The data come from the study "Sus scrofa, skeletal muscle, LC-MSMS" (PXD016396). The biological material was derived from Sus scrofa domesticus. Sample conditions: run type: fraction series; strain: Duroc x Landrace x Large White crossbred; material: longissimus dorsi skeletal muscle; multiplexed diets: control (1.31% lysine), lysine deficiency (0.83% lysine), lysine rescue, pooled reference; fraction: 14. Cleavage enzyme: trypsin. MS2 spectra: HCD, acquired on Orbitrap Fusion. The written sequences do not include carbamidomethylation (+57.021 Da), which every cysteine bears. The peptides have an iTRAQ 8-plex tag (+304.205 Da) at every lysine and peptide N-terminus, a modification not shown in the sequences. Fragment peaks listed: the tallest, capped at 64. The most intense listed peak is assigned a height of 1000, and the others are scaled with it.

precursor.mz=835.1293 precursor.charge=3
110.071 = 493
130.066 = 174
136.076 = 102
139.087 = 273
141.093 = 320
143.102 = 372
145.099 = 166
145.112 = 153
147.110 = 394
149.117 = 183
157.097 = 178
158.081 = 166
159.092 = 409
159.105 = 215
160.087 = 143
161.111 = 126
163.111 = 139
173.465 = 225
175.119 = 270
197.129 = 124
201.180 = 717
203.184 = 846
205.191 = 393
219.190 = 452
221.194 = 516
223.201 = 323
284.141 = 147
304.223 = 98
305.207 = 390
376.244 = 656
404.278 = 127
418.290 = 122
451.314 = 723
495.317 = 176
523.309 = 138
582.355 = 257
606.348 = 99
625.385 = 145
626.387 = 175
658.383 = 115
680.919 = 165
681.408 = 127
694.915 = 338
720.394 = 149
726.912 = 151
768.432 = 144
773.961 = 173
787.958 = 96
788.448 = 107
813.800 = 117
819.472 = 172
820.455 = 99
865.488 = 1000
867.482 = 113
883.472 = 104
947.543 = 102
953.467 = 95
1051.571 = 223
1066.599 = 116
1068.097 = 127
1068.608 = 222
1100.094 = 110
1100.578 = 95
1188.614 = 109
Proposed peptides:
#1 AFM[Oxidation]NVKHWPWMK, probability 99%
PTMs: oxidation on M3
Calculated mass: 2502.3796 Da
Precursor mass error: -5.4 ppm
Matched intensity: 33%
Bond coverage: 9 of 11
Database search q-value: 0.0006
Precursor neutral mass: 2502.366 Da
Order not fixed by the main ion series: M3-V5
Peak annotations: 865.488 is y_4; 451.314 is y_1; 376.244 is b_1; 110.071 is imm H; 159.092 is imm W; 582.355 is y_2; 1051.571 is y_5; 495.317 is a_2; 726.912 is b_7++; 720.394 is b_4-CH4SO; 768.432 is y_3; 523.309 is b_2; 813.800 is prec-CH4SO+++; 658.383 is b_6++; 1188.614 is y_6; 883.472 is b_5; 606.348 is b_3-CH4SO